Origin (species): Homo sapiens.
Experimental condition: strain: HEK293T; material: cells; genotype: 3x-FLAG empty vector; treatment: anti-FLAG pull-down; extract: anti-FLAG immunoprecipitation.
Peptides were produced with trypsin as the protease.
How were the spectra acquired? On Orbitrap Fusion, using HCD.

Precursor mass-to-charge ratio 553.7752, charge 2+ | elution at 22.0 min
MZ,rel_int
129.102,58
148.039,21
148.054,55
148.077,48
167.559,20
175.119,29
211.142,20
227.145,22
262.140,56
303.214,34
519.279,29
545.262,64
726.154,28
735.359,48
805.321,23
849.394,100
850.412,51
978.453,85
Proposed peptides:
1. KENSESEKR (0.99)
PTMs: none
Molecular formula: C43H75N15O19
Theoretical neutral mass: 1105.5364 Da
Precursor error: -0.5 ppm
Cleavages seen: 6 of 8
Species: Homo sapiens
Order not shown by the fragments: S4-E5, S6-E7
Annotation: 849.394 y_7, 978.453 y_8, 545.262 precursor-NH3++, 735.359 y_6, 303.214 y_2, 519.279 y_4, 175.119 y_1